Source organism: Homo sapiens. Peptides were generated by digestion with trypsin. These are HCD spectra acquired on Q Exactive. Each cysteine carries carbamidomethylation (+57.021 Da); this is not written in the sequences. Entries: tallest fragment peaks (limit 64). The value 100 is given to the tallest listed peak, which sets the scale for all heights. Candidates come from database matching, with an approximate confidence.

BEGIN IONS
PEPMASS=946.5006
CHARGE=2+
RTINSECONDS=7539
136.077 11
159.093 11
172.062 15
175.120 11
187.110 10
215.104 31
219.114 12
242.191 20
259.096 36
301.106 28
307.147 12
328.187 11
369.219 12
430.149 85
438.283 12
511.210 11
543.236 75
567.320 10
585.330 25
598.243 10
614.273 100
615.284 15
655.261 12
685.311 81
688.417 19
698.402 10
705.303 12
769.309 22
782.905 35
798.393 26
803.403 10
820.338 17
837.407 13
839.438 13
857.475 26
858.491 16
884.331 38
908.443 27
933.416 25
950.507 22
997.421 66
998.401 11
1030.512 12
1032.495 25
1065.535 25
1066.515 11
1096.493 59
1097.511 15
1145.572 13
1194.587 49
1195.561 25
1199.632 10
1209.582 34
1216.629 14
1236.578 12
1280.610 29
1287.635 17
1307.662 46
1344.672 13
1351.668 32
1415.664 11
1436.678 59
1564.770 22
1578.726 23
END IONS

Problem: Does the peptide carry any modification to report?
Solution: No, there is none to report.

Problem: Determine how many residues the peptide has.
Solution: Residues: 16.

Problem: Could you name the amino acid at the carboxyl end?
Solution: R, that is, arginine.

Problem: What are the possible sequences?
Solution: DVIKEIEDFDSLEALR, very strong

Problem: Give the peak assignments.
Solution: 175.120 (y(1)), 688.417 (y(6)), 950.507 (y(8)), 1065.535 (y(9)), 1194.587 (y(10)), 1307.662 (y(11)), 1436.678 (y(12)), 1564.770 (y(13)), 782.905 (y(13)++), 839.438 (y(14)++), 215.104 (b(2)), 328.187 (b(3)), 585.330 (b(5)), 698.402 (b(6)), 438.283 (b(4)-H2O), 567.320 (b(5)-H2O), 187.110 (a(2))

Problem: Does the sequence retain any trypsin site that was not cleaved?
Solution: 1 left uncut: after K4.

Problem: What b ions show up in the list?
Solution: b2, b3, b5 and b6.

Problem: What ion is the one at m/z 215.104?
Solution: The peak at m/z 215.104 is b(2): the first 2 residues (DV), charge 1+.

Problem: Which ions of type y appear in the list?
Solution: y1, y6, y8, y9, y10, y11, y12, y13 and y14.